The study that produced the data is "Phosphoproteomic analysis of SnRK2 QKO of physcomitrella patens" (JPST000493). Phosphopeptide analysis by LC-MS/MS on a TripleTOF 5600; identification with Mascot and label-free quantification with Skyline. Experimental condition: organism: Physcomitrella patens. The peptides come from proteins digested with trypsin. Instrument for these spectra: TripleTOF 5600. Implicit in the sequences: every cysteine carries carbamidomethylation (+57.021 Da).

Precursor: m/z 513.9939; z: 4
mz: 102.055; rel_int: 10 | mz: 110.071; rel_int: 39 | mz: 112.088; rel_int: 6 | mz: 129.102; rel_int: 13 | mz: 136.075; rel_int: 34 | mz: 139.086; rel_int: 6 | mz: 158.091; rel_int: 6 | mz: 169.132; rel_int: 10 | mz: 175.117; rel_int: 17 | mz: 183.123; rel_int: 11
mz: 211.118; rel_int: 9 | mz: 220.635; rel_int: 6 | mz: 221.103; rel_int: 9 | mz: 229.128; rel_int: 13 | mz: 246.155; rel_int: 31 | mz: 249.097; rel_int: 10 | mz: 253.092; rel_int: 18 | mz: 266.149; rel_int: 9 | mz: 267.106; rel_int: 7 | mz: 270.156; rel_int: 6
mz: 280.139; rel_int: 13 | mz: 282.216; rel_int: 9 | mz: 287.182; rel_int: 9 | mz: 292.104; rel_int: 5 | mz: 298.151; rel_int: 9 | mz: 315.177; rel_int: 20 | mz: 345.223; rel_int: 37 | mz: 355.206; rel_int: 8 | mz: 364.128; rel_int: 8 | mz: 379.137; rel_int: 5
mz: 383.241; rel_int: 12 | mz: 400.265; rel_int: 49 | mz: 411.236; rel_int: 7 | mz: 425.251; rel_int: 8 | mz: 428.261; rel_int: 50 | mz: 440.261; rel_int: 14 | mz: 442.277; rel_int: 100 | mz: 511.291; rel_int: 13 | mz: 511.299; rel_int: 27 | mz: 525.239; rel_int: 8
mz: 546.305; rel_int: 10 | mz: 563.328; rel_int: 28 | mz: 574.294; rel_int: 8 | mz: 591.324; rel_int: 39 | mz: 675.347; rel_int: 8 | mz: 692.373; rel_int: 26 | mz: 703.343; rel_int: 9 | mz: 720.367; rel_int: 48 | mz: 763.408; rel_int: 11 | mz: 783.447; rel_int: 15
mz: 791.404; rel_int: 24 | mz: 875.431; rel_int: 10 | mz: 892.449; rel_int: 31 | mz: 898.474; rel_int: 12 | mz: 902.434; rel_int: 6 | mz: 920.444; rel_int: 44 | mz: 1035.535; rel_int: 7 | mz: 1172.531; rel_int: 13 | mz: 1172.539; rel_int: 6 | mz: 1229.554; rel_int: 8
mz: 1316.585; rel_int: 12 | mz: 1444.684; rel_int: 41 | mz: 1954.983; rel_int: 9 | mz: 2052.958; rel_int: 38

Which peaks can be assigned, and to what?
  442.277 y4
  428.261 b4
  400.265 a4
  720.367 b6
  920.444 b8
  1444.684 b13
  110.071 immonium H
  591.324 b5
  2052.958 p
  345.223 y3
  136.075 immonium Y
  892.449 a8
  246.155 y2
  563.328 a5
  511.299 y5-H3PO4
  692.373 a6
  791.404 b7
  315.177 b3
  253.092 internal HD
  175.117 y1
  783.447 y8-H3PO4
  1172.531 b10
  229.128 y2-NH3
  1316.585 b12
  898.474 y9-H3PO4
  763.408 a7
  102.055 immonium E
  287.182 a3
  703.343 b6-NH3
  211.118 b2-NH3
  298.151 b3-NH3
  425.251 y4-NH3
  1229.554 b11
  574.294 b5-NH3
  364.128 internal S(ph)PV
  411.236 b4-NH3
  1035.535 y10-H3PO4
  902.434 b8-H2O
  158.091 b3^2
  112.088 immonium R-NH3

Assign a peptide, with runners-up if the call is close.
RASLYEAEHDGSKS(ph)PVAR
Certainty: confident, 98%

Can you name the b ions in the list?
b3, b4, b5, b6, b7, b8, b10, b11, b12 and b13.

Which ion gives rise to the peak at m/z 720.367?
At m/z 720.367: b6, corresponding to the first 6 residues (RASLYE), charge 1+.

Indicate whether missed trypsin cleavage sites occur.
Yes, 2: after R1 and K13.

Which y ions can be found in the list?
y1, y2, y3 and y4.